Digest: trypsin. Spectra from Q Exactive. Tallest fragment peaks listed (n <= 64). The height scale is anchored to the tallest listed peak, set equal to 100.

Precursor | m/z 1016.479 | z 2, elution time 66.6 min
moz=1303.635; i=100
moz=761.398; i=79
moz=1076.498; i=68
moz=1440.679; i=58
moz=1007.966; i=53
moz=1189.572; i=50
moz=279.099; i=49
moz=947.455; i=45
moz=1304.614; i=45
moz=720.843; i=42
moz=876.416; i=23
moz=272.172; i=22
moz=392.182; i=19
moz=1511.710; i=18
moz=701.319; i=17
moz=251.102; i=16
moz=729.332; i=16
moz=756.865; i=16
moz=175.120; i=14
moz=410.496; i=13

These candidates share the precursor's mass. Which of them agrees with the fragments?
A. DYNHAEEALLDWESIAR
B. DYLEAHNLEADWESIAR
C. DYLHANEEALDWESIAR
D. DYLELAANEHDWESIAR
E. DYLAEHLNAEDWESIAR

B - DYLEAHNLEADWESIAR. A count of matched b and y ions gives 5 for A, 13 for B, 7 for C, 7 for D and 10 for E.

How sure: confident
Ions assigned:
- y11, 1303.64
- y6, 761.40
- y9, 1076.50
- y12, 1440.68
- prec-NH3(2+), 1007.97
- y10, 1189.57
- b2, 279.10
- y8, 947.46
- y12(2+), 720.84
- y7, 876.42
- b3, 392.18
- y13, 1511.71
- a6, 701.32
- a2, 251.10
- b6, 729.33
- y1, 175.12